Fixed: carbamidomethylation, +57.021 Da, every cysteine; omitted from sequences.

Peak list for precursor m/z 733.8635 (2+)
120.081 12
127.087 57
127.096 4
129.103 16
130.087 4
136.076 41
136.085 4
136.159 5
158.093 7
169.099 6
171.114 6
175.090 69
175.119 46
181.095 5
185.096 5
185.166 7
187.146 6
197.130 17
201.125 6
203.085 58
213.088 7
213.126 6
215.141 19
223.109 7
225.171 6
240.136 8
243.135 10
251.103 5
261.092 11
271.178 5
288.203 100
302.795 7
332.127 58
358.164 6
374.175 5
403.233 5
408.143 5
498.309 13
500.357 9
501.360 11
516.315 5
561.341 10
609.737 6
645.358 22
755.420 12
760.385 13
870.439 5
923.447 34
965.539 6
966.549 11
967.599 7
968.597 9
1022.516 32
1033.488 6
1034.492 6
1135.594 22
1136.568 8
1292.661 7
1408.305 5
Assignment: AMEIVYDEIDLR (confident, 99%)
Chemical formula: C64H103N15O22S; Monoisotopic mass: 1465.7123 Da; Matched intensity: 64%; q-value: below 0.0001; Protein's organism: Proteus mirabilis; Neutral mass: 1465.712 Da; Residues whose order the peaks leave open: A1-M2
Assignments:
120.081 12 unknown
127.087 57 unknown
127.096 4 unknown
129.103 16 unknown
130.087 4 unknown
136.076 41 Imm-Y
136.085 4 unknown
136.159 5 unknown
158.093 7 y1-NH3
169.099 6 unknown
171.114 6 unknown
175.090 69 a2
175.119 46 y1
181.095 5 unknown
185.096 5 unknown
185.166 7 unknown
187.146 6 unknown
197.130 17 unknown
201.125 6 unknown
203.085 58 b2
213.088 7 unknown
213.126 6 unknown
215.141 19 internal-EI-CO
223.109 7 unknown
225.171 6 unknown
240.136 8 unknown
243.135 10 internal-EI
251.103 5 unknown
261.092 11 internal-ME
271.178 5 y2-NH3
288.203 100 y2
302.795 7 unknown
332.127 58 b3
358.164 6 unknown
374.175 5 internal-MEI
403.233 5 y3
408.143 5 internal-YDE
498.309 13 y4-H2O
500.357 9 unknown
501.360 11 unknown
516.315 5 y4
561.341 10 unknown
609.737 6 unknown
645.358 22 y5
755.420 12 unknown
760.385 13 y6
870.439 5 unknown
923.447 34 y7
965.539 6 unknown
966.549 11 unknown
967.599 7 unknown
968.597 9 unknown
1022.516 32 y8
1033.488 6 unknown
1034.492 6 unknown
1135.594 22 y9
1136.568 8 unknown
1292.661 7 unknown
1408.305 5 unknown

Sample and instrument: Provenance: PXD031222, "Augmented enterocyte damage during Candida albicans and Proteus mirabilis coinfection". Species in the dataset: Candida albicans and Proteus mirabilis HI4320. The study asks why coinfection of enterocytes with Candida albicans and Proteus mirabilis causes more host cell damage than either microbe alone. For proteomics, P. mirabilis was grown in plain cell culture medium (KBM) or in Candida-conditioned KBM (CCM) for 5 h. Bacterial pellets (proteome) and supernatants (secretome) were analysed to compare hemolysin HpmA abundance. The sample: strain: HI4320; medium: KBM cell culture medium; treatment: none (unconditioned medium); time: 5 h. Cleaved with trypsin. MS used: Q Exactive HF.